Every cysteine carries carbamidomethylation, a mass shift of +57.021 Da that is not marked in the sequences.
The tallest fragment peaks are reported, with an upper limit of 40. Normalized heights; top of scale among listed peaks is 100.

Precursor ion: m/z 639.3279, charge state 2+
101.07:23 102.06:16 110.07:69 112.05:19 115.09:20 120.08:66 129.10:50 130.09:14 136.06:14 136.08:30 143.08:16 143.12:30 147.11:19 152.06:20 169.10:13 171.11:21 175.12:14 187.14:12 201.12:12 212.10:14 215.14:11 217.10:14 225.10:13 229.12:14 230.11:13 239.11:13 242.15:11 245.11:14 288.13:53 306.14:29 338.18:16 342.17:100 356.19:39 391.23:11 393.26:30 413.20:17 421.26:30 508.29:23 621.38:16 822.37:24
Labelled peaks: 822.37 -> y7+, 171.11 -> b2+, 242.15 -> b3+, 143.12 -> a2+, 102.06 -> E immonium, 110.07 -> H immonium
Best match: LGATIDVEHSHV [low, 45%]

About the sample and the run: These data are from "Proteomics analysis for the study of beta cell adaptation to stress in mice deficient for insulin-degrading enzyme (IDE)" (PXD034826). The material is from Mus musculus. The sample: strain: NOD; material: pancreatic islets. The protease used was trypsin. Spectra from timsTOF. Charge deconvolution was applied to those fragments whose charge was readable.